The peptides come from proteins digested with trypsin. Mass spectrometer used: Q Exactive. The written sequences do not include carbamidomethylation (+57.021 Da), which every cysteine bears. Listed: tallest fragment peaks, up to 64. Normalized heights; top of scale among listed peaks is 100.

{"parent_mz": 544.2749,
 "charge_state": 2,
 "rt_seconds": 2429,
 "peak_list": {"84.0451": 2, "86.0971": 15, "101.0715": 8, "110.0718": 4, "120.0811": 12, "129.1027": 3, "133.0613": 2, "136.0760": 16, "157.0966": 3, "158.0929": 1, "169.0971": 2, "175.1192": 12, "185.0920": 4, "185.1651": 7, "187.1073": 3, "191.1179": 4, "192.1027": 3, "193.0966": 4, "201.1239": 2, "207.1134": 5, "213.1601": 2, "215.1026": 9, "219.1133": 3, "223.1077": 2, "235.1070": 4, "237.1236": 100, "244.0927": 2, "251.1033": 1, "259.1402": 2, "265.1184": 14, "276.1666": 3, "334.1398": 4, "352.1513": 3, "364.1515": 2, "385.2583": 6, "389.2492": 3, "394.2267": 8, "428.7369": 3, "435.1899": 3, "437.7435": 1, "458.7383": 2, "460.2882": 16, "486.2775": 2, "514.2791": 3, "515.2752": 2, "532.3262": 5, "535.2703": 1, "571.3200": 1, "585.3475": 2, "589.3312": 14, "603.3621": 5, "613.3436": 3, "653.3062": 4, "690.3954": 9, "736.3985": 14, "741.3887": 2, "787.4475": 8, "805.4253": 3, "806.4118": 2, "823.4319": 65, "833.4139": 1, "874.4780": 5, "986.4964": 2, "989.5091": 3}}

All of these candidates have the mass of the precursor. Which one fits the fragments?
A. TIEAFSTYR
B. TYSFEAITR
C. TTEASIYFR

Option B: TYSFEAITR. Count the b and y ions that match: 2 for A, 10 for B and 2 for C.

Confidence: 99%
Peak annotations:
mz,ion
84.0451,imm. E-H2O
86.0971,imm. L/I
120.0811,imm. F
136.0760,imm. Y
158.0929,y(1)-NH3
175.1192,y(1)
207.1134,internal-SF-CO
223.1077,internal-YS-CO
235.1070,internal-SF
237.1236,a(2)
251.1033,internal-YS
259.1402,y(2)-NH3
265.1184,b(2)
276.1666,y(2)
334.1398,b(3)-H2O
352.1513,b(3)
364.1515,internal-SFE
389.2492,y(3)
435.1899,internal-SFEA
460.2882,y(4)
535.2703,p-H2O++
571.3200,y(5)-H2O
589.3312,y(5)
736.3985,y(6)
805.4253,y(7)-H2O
806.4118,y(7)-NH3
823.4319,y(7)
986.4964,y(8)
Another precursor seems to contribute: VDSPSAFPLR/2 at m/z 544.79, with b(2) 215.1026, y(3) 385.2583, y(4) 532.3262, y(5) 603.3621, y(6) 690.3954, y(7) 787.4475, y(8) 874.4780, y(9) 989.5091